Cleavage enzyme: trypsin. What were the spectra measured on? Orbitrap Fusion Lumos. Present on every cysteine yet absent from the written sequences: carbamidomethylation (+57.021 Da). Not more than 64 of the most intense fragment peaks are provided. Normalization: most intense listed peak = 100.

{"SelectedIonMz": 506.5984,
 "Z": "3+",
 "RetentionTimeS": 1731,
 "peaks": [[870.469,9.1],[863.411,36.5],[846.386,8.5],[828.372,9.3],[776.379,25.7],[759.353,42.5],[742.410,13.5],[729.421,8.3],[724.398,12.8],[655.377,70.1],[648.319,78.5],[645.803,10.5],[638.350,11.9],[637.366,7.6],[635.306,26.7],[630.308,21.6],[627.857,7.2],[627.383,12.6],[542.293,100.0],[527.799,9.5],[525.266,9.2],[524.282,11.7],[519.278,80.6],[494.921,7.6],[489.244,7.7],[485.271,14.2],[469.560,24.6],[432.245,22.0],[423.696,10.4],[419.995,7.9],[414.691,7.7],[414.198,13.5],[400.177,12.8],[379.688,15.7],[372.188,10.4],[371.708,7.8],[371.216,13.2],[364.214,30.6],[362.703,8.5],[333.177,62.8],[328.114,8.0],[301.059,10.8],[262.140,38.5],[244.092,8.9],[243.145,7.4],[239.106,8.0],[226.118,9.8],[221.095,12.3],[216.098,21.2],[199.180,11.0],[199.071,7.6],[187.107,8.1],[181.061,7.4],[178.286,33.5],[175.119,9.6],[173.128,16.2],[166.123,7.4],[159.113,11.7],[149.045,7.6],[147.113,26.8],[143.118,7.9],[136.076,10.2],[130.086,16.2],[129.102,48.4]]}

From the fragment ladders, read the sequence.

The precursor, m/z 506.5984 with charge state 3+, has neutral mass 1516.773 Da.

y ladder, read from the C-terminal end, beginning with water plus a proton (19.018):
y1 147.113: +128.095 = K
y2 262.140: +115.027 = D
y3 333.177: +71.037 = A
y4 432.245: +99.068 = V
y5 519.278: +87.033 = S
y6 648.319: +129.041 = E
y7 776.379: +128.060 = Q
y8 863.411: +87.032 = S
Delta (MH+ - last y): 654.37 = a gap, not read here

b ions, from the N-terminus, starting at a proton (1.007):
b2 243.145: +242.138 = perhaps E + L/I, or K + N (order unknown)
b3 372.188: +129.043 = E
b4 485.271: +113.083 = L/I
b5 542.293: +57.022 = G
b6 655.377: +113.084 = L/I
b7 742.410: +87.033 = S
b8 870.469: +128.059 = Q

Result: [242.138]ELGLSQESVADK, incomplete where a mass is shown. I and L are not distinguished.

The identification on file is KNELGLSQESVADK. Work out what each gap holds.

242.138: KN, 242.138 by calculation
Whole peptide: calculated 1516.773 Da, measured 1516.773.

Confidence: 99%
Assigned peaks: 147.11: y1, 262.14: y2, 333.18: y3, 432.25: y4, 519.28: y5, 648.32: y6, 776.38: y7, 863.41: y8, 243.15: b2, 372.19: b3, 485.27: b4, 542.29: b5, 655.38: b6, 742.41: b7, 371.71: b7(2+), 870.47: b8, 129.10: y1-H2O, 130.09: y1-NH3, 630.31: y6-H2O, 759.35: y7-NH3, 379.69: y7-H2O(2+), 846.39: y8-NH3, 423.70: y8-NH3(2+), 226.12: b2-NH3, 524.28: b5-H2O, 525.27: b5-NH3, 637.37: b6-H2O, 638.35: b6-NH3, 724.40: b7-H2O, 362.70: b7-H2O(2+), 627.38: a6, 159.11: internal SV-CO, 187.11: internal SV, 216.10: internal SQ, 244.09: internal NE, 414.20: internal NELG